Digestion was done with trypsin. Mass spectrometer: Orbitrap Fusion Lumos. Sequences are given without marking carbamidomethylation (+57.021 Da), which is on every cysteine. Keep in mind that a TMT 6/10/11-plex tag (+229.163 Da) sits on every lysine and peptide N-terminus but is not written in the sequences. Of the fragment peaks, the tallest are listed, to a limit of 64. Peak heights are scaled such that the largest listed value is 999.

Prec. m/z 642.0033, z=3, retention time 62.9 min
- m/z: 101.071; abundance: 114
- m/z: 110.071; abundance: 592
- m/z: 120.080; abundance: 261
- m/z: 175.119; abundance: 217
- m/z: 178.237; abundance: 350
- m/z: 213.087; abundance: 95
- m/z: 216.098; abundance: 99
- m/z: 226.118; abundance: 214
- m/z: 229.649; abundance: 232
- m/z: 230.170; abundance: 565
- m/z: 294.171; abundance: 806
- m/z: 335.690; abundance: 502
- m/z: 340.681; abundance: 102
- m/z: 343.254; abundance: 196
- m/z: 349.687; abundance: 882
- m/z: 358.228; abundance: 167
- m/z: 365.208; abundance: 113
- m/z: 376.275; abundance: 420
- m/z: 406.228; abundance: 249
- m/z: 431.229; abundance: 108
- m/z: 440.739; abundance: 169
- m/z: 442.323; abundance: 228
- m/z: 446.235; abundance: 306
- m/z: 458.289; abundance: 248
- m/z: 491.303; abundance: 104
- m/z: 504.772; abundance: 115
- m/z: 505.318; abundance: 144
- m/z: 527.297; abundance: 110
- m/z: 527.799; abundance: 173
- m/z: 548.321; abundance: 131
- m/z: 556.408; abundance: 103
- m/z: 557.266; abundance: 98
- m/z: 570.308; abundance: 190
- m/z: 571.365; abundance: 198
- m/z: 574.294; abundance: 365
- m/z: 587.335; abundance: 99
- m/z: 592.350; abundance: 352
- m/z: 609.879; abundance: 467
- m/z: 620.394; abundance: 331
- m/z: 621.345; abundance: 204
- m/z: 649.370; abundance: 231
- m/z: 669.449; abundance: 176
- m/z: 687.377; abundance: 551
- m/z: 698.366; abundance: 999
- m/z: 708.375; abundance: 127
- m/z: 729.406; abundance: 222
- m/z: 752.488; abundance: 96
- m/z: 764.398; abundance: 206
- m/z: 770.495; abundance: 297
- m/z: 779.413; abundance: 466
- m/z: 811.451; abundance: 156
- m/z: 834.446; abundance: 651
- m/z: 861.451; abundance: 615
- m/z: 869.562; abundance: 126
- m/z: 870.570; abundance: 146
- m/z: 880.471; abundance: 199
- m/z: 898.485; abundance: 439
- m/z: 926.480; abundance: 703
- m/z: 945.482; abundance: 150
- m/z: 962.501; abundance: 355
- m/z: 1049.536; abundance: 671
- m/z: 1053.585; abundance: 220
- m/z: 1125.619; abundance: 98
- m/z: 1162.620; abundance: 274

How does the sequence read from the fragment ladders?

With a charge of 3+, the precursor at m/z 642.0033 amounts to 1922.988 Da as a neutral molecule.

y series (read from the C-terminus; start 19.018, water plus a proton):
y1 376.275: +357.257 = K(+229.16)
y2 491.303: +115.028 = D
y3 548.321: +57.018 = G
y4 649.370: +101.049 = T
y5 764.398: +115.028 = D
y6 861.451: +97.053 = P
From: last y ion; to: whole peptide (MH+); difference: 1062.54 = an unresolved gap

b series, reading in from the N-terminus, initial value a proton (1.007):
b1 343.254: +342.247 = L/I with the terminal +229.16
b3 621.345: +278.091 = possibly D + Y, or F + M, or M + M(+15.99)
b4 708.375: +87.030 = S
b5 779.413: +71.038 = A
b6 926.480: +147.067 = F

From b 926.480, y 861.451 and the neutral mass: 137.07 = H

Result: L(278.091 Da)SAFHPDTGDK, incomplete where a mass is shown. L = Leu or Ile.

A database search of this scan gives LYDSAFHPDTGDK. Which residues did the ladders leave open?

278.091 = YD (calculated 278.090)
Total: 1922.978 Da calculated, 1922.988 Da from the precursor.

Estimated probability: 0.90
Assignments: y1 at 376.28 | y2 at 491.30 | y3 at 548.32 | y4 at 649.37 | y5 at 764.40 | y6 at 861.45 | y6(2+) at 431.23 | b1 at 343.25 | b3 at 621.35 | b4 at 708.38 | b5 at 779.41 | b6 at 926.48 | a6 at 898.49 | precursor(2+) at 962.50 | imm. H at 110.07 | imm. F at 120.08 | tag ion at 230.17